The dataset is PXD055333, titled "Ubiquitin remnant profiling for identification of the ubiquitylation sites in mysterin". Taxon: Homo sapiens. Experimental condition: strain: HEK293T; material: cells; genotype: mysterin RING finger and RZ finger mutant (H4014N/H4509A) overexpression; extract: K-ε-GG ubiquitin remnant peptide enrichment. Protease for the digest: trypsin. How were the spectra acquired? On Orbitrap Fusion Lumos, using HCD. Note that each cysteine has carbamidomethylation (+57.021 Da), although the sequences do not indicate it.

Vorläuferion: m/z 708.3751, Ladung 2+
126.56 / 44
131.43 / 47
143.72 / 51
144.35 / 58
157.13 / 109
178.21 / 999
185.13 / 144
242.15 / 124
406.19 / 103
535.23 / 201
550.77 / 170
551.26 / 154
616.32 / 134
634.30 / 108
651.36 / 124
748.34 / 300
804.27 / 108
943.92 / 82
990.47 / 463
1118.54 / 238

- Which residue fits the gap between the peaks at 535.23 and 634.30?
  Gap 99.07: valine (V), residue mass 99.07.

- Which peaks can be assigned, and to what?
  - y_3 +CAR, 406.19
- y_4 +E, 535.23
- y_5 +V, 634.30
- y_6 +N, 748.34
- y_7 +K[+114.0429], 990.47
- y_8 +Q, 1118.54
- y_9^2 +L, 616.32
- b_2 +AL, 185.13
- y_8-H2O^2, 550.77
- y_8-NH3^2, 551.26
- a_2, 157.13
- int. LQ, 242.15

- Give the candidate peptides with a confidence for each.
  ALLQK[+114.0429]NVECAR
Posterior probability: 99%

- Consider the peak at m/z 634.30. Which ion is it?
  The ion observed at m/z 634.30 is y_5. It represents the last 5 residues (VECAR), charge 1+.

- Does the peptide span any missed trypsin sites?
  No site was missed.